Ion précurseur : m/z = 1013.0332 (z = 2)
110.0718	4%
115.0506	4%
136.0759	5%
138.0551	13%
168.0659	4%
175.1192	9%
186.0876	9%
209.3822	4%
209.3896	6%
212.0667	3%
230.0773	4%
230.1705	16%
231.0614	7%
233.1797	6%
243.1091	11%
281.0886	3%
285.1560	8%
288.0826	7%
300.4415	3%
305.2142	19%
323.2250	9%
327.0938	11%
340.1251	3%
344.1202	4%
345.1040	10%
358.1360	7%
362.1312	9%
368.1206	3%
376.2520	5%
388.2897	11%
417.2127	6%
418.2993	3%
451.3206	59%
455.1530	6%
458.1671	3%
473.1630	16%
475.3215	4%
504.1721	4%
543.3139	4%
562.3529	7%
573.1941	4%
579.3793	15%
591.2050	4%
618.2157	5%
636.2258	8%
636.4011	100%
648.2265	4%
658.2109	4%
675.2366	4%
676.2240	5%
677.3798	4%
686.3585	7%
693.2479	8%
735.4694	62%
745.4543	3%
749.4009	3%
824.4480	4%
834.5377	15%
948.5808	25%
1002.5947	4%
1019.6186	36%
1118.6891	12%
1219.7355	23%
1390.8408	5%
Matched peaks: y1 +K(tmtpro) at 451.3206, y2 +Q at 579.3793, y3 +G at 636.4011, y4 +V at 735.4694, y5 +V at 834.5377, y6 +N at 948.5808, y7 +A at 1019.6186, y8 +V at 1118.6891, y9 +T at 1219.7355, b2 +DD at 231.0614, b3 +G at 288.0826, b4 +G at 345.1040, b5 +Q at 473.1630, b6 +Y at 636.2258, b7 +G at 693.2479, y2-NH3 at 562.3529, y7-NH3 at 1002.5947, b4-H2O at 327.0938, b5-H2O at 455.1530, b6-H2O at 618.2157, b7-H2O at 675.2366, b7-NH3 at 676.2240, internal-GG at 115.0506, internal-GQ at 186.0876, internal-DGG at 230.0773, internal-GGQ at 243.1091, internal-VAN at 285.1560, internal-DGGQ at 358.1360, imm Y at 136.0759, tag ion at 305.2142
Sequence: DDGGQYGITVANVVGQK(tmtpro) (99%)
Modified residues: a TMTpro tag on K17
Precursor error: +0.9 ppm
Backbone bonds with an ion: 15 of 16
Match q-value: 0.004
Species: Homo sapiens

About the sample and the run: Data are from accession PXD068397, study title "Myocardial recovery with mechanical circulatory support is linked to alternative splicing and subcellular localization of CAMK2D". Species of origin: Homo sapiens. Heart tissue reduced/alkylated (TCEP, chloroacetamide), SP3 Lys-C/trypsin digestion, TiO2 then Fe-NTA phosphopeptide enrichment, TMTpro labelling, high-pH reversed-phase fractionation into 12 fractions, nanoLC C18 on Q Exactive HF-X, DDA top15 HCD. Enzyme used for proteolysis: trypsin. For these measurements the instrument was Q Exactive HF-X. Multiply charged fragments may be listed at their singly charged m/z, since the data were charge-deconvoluted.